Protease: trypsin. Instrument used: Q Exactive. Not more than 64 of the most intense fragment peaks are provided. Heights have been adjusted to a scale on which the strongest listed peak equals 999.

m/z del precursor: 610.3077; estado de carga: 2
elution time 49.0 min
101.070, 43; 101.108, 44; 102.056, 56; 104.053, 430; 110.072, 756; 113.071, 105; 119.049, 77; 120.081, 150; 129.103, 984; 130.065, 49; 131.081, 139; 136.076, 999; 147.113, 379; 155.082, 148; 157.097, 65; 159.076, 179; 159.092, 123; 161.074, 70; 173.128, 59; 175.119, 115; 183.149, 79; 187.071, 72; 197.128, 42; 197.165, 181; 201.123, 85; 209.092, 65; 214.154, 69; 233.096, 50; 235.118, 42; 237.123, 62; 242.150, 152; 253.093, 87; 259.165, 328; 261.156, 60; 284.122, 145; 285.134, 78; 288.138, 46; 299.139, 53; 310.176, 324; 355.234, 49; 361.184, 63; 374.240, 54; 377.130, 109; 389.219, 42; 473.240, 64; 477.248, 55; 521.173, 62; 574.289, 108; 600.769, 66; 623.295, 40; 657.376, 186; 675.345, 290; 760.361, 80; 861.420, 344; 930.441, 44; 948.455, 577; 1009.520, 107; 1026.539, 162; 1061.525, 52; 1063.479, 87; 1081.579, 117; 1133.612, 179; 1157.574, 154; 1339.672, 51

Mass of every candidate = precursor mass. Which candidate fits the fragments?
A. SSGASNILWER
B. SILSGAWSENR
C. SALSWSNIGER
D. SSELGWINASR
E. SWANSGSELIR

The peptide is SALSWSNIGER (C).

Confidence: 0.99
Peak identities:
  102.056 imm E
  131.081 a2
  159.076 b2
  159.092 imm W
  175.119 y1
  361.184 y3
  675.345 y6
  861.420 y7
  930.441 y8-H2O
  948.455 y8
Likely also present: KIQLFHDSGMVTYYK, charge 3, m/z 610.65; its peaks: y1 147.113, y2 310.176, y3 473.240, y4 574.289, b9 1026.539, y9 1063.479, b10 1157.574